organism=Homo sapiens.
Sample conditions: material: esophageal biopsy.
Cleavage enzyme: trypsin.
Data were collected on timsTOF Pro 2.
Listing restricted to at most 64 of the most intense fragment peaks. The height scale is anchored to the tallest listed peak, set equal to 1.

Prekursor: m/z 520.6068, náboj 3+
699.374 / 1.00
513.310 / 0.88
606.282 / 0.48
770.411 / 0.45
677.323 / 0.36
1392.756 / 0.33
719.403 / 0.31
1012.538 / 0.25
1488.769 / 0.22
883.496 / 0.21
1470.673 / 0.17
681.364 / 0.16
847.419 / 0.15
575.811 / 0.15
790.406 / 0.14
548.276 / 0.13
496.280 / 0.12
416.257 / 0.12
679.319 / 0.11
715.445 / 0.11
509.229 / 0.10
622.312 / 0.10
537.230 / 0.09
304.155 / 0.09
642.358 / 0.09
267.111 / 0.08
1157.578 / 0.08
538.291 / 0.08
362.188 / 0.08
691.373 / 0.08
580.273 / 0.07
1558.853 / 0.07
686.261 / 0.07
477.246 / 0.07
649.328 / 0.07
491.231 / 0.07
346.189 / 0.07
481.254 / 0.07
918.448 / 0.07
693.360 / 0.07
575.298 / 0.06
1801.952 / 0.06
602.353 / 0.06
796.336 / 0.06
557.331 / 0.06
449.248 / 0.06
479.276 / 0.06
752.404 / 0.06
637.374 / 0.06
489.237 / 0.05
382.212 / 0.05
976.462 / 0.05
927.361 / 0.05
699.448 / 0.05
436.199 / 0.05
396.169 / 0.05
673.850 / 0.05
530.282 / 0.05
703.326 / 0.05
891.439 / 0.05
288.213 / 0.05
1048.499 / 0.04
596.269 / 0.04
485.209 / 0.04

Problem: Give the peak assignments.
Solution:
mz,ion
416.257,y3+ +QLR
513.310,y4+ +P
642.358,y5+ +E
699.374,y6+ +G
770.411,y7+ +A
883.496,y8+ +L
1012.538,y9+ +E
575.298,y10++ +H
1488.769,y13+ +PLE
548.276,b5+
677.323,b6+ +E
790.406,b7+ +L
918.448,b9+ +AG
693.360,b13++
496.280,y4-NH3+
681.364,y6-H2O+
752.404,y7-H2O+
649.328,a6+
477.246,internal PLEH
509.229,internal LEHE
606.282,internal PLEHE

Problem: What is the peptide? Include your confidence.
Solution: APLEHELAGEPQLR - 0.99

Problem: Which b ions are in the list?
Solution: b5, b6, b7, b9 and b13.